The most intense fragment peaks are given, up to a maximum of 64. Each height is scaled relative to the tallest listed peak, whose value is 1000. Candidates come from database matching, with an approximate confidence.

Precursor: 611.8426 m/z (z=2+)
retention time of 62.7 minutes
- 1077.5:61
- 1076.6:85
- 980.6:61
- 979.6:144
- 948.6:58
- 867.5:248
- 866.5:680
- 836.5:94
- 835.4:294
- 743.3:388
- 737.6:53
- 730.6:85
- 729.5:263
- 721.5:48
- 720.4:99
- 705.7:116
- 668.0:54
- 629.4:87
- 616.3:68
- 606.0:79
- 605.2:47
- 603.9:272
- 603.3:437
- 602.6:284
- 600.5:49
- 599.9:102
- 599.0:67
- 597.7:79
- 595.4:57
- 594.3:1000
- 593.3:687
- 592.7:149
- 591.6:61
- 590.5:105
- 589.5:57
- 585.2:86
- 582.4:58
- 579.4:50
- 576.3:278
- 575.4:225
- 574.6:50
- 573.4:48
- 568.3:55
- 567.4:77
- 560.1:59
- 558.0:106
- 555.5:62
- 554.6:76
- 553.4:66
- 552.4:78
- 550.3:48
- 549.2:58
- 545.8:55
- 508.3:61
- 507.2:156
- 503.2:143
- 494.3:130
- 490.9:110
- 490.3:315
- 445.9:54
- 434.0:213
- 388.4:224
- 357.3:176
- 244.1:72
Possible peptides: {"NEIHILDLQK": 0.99}
Chemical formula: C54H91N15O17; Error: -0.9 ppm; From protein: Small ribosomal subunit protein uS2 (rpsB, O51149); Position in protein: 36-45; Stretches of unproven order: N1-E2
Peaks accounted for:
244.1	b2
357.3	b3
388.4	y3
434.0	y7++
490.3	y8++
494.3	b4
503.2	y4
579.4	a5
589.5	b5-H2O
603.3	parent-H2O++
616.3	y5
720.4	b6
721.5	b6 isotope
729.5	y6
730.6	y6 isotope
835.4	b7
836.5	b7 isotope
866.5	y7
867.5	y7 isotope
948.6	b8
979.6	y8
980.6	y8 isotope
1076.6	b9
1077.5	b9 isotope

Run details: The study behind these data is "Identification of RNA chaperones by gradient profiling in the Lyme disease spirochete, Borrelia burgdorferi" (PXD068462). Sample from Borreliella burgdorferi. The protease used was trypsin. Which instrument and fragmentation? LTQ Orbitrap Velos and CID. The fragment scans are low resolution (about ±0.5 m/z).